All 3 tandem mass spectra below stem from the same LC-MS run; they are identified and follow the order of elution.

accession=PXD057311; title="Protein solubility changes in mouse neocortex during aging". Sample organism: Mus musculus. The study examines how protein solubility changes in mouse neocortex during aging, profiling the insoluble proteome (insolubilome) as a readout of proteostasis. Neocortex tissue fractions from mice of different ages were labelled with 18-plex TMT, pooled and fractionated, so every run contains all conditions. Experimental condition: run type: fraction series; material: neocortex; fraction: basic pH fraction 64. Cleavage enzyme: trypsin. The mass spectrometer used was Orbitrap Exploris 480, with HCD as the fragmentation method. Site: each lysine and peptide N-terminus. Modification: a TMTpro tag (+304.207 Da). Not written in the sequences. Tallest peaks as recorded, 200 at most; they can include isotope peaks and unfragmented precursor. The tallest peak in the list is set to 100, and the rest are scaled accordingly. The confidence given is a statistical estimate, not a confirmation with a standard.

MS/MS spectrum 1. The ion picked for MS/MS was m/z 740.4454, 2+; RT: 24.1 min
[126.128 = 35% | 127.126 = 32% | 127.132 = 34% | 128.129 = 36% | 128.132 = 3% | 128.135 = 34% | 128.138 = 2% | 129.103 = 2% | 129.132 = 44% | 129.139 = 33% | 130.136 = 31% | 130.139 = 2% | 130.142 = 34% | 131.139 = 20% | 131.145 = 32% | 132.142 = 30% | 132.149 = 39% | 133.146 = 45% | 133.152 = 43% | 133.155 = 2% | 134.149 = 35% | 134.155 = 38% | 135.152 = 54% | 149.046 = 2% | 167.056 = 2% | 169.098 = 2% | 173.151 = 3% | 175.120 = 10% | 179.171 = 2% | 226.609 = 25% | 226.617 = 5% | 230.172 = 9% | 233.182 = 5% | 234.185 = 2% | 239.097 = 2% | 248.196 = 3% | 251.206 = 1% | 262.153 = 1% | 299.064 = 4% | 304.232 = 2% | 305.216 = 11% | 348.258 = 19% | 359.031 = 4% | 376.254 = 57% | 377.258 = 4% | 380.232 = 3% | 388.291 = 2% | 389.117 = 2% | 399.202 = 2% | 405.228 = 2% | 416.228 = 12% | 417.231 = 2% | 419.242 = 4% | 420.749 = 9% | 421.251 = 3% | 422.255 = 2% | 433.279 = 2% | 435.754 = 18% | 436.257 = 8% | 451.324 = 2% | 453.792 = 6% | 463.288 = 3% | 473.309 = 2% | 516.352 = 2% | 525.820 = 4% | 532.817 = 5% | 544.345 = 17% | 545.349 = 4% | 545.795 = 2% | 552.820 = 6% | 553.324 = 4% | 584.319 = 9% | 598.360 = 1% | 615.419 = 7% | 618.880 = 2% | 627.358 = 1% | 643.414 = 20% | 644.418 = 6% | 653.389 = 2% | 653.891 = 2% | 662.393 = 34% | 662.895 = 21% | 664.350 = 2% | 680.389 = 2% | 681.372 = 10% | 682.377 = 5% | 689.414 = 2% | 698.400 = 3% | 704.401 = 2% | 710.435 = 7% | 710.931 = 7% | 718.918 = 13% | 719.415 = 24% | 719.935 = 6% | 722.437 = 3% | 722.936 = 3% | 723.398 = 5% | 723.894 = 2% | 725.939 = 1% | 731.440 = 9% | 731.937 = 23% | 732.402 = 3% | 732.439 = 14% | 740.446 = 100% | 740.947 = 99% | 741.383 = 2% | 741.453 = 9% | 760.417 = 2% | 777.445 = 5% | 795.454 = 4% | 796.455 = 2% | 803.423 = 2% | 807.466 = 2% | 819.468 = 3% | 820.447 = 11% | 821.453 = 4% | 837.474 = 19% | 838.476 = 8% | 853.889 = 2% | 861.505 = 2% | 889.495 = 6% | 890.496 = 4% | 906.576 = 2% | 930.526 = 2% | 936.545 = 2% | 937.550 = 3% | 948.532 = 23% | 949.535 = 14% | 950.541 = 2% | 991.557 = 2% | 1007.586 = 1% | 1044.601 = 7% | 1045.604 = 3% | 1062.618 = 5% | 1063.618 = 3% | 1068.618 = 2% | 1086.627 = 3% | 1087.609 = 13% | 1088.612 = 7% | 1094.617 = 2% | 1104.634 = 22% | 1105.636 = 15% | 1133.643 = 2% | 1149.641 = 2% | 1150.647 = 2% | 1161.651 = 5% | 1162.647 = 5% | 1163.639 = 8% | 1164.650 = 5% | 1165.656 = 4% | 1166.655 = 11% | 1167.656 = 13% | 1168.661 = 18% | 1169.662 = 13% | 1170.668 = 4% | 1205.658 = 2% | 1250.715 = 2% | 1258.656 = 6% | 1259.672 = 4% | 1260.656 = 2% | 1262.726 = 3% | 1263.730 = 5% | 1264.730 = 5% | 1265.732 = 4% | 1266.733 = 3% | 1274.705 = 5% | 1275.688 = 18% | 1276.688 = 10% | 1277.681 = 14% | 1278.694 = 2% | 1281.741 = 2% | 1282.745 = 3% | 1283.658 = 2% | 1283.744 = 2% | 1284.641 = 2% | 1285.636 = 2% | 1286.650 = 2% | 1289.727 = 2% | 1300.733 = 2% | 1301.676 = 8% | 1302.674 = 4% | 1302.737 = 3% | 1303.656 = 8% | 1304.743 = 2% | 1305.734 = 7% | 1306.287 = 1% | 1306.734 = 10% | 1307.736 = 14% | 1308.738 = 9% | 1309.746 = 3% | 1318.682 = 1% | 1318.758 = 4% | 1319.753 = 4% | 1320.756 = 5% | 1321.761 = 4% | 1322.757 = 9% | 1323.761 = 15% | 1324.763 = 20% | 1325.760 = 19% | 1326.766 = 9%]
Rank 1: APAVPPARPGSR
Assignment confidence: 0.90
Modified residues: only the fixed ones
Share of listed intensity explained: 62%
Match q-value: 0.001
Fragment matches: 126.128 reporter, 127.126 reporter, 127.132 reporter, 128.129 reporter, 128.132 reporter, 128.135 reporter, 128.138 reporter, 129.132 reporter, 129.139 reporter, 130.136 reporter, 130.139 reporter, 130.142 reporter, 131.139 reporter, 131.145 reporter, 132.142 reporter, 132.149 reporter, 133.146 reporter, 133.152 reporter, 133.155 reporter, 134.149 reporter, 134.155 reporter, 135.152 reporter, 175.120 y1, 262.153 y2, 305.216 intact tag, 348.258 a1, 376.254 b1, 377.258 b1 isotope, 399.202 y4-NH3, 416.228 y4, 417.231 y4 isotope, 419.242 y8 2+, 422.255 int(PPAR), 473.309 b2, 516.352 a3, 544.345 b3, 545.349 b3 isotope, 552.820 y11 2+, 553.324 y11 2+ isotope, 615.419 a4, 643.414 b4, 644.418 b4 isotope, 653.389 b11 2+, 653.891 b11 2+ isotope, 723.398 y7-NH3, 731.440 precursor-H2O 2+, 731.937 precursor-NH3 2+, 732.439 precursor-NH3 2+ isotope, 740.446 precursor 2+, 740.947 precursor 2+ isotope, 741.453 precursor 2+ 2nd isotope, 819.468 y8-H2O, 820.447 y8-NH3, 821.453 y8-NH3 isotope, 837.474 y8, 838.476 y8 isotope, 936.545 y9, 1007.586 y10, 1086.627 y11-H2O, 1087.609 y11-NH3, 1088.612 y11-NH3 isotope, 1104.634 y11, 1105.636 y11 isotope

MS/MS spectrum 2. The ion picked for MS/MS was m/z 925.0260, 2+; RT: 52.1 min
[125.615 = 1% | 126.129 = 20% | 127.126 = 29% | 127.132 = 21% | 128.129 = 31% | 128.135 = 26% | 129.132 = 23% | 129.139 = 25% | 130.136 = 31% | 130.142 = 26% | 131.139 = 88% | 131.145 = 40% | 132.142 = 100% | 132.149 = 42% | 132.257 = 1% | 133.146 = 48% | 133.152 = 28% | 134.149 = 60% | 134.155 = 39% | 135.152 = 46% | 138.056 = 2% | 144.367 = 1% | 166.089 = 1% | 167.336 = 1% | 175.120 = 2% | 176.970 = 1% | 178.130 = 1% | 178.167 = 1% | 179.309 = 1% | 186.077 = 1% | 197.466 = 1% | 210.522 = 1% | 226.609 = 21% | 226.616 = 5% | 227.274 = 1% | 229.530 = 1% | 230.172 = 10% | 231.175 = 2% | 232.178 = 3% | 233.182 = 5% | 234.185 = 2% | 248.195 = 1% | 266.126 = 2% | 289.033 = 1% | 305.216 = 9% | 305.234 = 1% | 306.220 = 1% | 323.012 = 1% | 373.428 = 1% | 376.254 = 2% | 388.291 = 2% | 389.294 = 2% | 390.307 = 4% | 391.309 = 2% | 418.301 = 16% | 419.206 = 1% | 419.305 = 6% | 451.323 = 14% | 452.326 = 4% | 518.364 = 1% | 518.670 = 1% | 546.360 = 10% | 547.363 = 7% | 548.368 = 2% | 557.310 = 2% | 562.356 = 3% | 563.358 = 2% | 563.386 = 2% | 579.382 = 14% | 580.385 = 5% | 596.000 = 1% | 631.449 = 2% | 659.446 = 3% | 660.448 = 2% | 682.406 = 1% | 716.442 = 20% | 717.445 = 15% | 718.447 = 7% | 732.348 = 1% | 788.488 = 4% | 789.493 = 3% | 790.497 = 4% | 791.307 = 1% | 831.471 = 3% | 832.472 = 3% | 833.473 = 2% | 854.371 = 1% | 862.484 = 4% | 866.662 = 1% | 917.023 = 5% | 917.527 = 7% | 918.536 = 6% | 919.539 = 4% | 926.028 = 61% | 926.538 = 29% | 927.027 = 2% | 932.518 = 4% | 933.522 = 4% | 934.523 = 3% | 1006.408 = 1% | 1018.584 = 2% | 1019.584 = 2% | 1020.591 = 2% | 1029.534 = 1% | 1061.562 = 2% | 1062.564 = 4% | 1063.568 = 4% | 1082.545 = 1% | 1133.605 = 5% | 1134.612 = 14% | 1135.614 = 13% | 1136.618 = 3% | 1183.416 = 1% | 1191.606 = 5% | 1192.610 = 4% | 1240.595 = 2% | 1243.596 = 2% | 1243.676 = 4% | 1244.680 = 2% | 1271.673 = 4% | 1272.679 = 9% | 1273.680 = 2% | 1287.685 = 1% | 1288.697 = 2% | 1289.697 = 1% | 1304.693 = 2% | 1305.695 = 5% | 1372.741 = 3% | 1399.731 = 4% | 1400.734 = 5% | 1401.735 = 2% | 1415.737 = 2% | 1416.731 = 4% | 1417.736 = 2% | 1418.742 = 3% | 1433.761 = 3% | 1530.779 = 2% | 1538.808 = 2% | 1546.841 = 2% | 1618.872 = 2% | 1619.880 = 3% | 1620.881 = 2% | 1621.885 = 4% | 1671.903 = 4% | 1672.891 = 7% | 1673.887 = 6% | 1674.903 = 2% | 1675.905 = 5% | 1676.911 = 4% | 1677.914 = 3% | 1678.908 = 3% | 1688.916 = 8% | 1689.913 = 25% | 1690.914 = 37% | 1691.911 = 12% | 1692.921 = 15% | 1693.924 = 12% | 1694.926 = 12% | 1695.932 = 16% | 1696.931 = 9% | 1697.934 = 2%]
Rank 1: LQLEETDHQK
Assignment confidence: 0.99
Modified residues: only the fixed ones
Share of listed intensity explained: 63%
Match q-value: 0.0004
Fragment matches: 126.129 reporter, 127.126 reporter, 127.132 reporter, 128.129 reporter, 128.135 reporter, 129.132 reporter, 129.139 reporter, 130.136 reporter, 130.142 reporter, 131.139 reporter, 131.145 reporter, 132.142 reporter, 132.149 reporter, 133.146 reporter, 133.152 reporter, 134.149 reporter, 134.155 reporter, 135.152 reporter, 305.216 intact tag, 306.220 intact tag isotope, 390.307 a1, 391.309 a1 isotope, 418.301 b1, 419.305 b1 isotope, 451.323 y1, 452.326 y1 isotope, 518.364 a2, 546.360 b2, 562.356 y2-NH3, 579.382 y2, 580.385 y2 isotope, 631.449 a3, 659.446 b3, 660.448 b3 isotope, 716.442 y3, 717.445 y3 isotope, 718.447 y3 2nd isotope, 788.488 b4, 789.493 b4 isotope, 831.471 y4, 832.472 y4 isotope, 833.473 y4 2nd isotope, 917.527 b5, 918.536 b5 isotope, 919.539 b5 2nd isotope, 932.518 y5, 933.522 y5 isotope, 934.523 y5 2nd isotope, 1018.584 b6, 1019.584 b6 isotope, 1061.562 y6, 1133.605 b7

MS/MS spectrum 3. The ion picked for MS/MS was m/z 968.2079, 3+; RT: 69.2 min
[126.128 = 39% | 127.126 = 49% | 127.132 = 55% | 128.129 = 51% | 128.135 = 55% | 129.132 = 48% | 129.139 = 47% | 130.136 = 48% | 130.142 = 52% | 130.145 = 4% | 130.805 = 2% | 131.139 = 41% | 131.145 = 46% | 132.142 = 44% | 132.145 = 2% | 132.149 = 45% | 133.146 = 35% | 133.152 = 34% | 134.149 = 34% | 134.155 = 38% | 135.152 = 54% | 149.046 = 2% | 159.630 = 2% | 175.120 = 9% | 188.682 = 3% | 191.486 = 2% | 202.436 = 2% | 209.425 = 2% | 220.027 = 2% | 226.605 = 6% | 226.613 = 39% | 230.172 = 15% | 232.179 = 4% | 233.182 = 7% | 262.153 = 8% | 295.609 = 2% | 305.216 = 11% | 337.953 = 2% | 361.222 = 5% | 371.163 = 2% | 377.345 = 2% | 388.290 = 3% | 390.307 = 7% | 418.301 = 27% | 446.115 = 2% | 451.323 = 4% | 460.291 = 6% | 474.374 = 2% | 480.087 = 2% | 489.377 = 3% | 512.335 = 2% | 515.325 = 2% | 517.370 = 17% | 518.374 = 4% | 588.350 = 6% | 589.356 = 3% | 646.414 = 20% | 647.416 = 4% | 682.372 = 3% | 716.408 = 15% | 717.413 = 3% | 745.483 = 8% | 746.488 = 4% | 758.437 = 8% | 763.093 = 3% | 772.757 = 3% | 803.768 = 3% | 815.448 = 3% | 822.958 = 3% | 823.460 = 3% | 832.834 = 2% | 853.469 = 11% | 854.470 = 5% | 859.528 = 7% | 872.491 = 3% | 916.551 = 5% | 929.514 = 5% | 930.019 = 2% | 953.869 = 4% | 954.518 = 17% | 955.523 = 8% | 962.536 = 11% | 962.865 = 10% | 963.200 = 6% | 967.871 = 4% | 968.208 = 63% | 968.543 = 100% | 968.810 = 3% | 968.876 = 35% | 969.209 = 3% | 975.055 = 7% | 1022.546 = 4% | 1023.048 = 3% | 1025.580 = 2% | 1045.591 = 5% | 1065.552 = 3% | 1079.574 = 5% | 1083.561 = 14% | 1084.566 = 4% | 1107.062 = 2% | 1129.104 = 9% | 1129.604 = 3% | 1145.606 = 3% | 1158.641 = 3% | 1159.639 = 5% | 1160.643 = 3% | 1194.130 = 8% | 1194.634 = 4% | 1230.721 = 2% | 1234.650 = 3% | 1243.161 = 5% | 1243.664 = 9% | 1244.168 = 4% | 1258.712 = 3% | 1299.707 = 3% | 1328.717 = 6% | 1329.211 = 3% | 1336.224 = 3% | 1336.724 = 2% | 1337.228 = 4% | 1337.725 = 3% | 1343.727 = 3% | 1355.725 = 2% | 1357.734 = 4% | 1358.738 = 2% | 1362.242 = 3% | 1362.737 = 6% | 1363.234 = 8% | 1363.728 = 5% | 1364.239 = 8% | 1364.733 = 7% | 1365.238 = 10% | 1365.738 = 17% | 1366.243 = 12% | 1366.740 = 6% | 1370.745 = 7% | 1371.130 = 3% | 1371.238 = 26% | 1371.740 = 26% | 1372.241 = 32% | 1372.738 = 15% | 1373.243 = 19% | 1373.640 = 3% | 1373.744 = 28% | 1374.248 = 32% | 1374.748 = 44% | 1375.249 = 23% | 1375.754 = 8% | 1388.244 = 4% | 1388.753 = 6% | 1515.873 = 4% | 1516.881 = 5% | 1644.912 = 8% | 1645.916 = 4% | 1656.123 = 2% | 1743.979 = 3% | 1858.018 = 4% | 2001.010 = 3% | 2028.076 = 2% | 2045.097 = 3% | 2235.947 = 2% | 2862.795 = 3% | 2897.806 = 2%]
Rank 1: LVEVNGENVEKETHQQVVSR
Assignment confidence: 0.99
Modified residues: only the fixed ones
Share of listed intensity explained: 71%
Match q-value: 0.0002
Fragment matches: 126.128 reporter, 127.126 reporter, 127.132 reporter, 128.129 reporter, 128.135 reporter, 129.132 reporter, 129.139 reporter, 130.136 reporter, 130.142 reporter, 130.145 reporter, 131.139 reporter, 131.145 reporter, 132.142 reporter, 132.145 reporter, 132.149 reporter, 133.146 reporter, 133.152 reporter, 134.149 reporter, 134.155 reporter, 135.152 reporter, 175.120 y1, 262.153 y2, 305.216 intact tag, 361.222 y3, 390.307 a1, 418.301 b1, 460.291 y4, 489.377 a2, 517.370 b2, 518.374 b2 isotope, 588.350 y5, 589.356 y5 isotope, 646.414 b3, 647.416 b3 isotope, 716.408 y6, 717.413 y6 isotope, 745.483 b4, 746.488 b4 isotope, 758.437 y10 2+, 822.958 y11 2+, 823.460 y11 2+ isotope, 853.469 y7, 854.470 y7 isotope, 859.528 b5, 872.491 y12 2+, 916.551 b6, 929.514 y13 2+, 930.019 y13 2+ isotope, 954.518 y8, 955.523 y8 isotope, 962.536 precursor-NH3 3+, 962.865 precursor-NH3 3+ isotope, 963.200 precursor-NH3 3+ 2nd isotope, 968.208 precursor 3+, 968.543 precursor 3+ isotope, 968.876 precursor 3+ 2nd isotope, 969.209 precursor 3+ 3rd isotope, 975.055 b12 2+, 1022.546 y15 2+, 1023.048 y15 2+ isotope, 1025.580 b13 2+, 1045.591 b7, 1065.552 y9-H2O, 1079.574 y16 2+, 1083.561 y9, 1084.566 y9 isotope, 1129.104 y17 2+, 1129.604 y17 2+ isotope, 1159.639 b8, 1160.643 b8 isotope, 1234.650 y19-NH3 2+, 1243.161 y19 2+, 1243.664 y19 2+ isotope, 1244.168 y19 2+ 2nd isotope, 1258.712 b9, 1515.873 y10, 1516.881 y10 isotope, 1644.912 y11, 1645.916 y11 isotope, 1743.979 y12, 1858.018 y13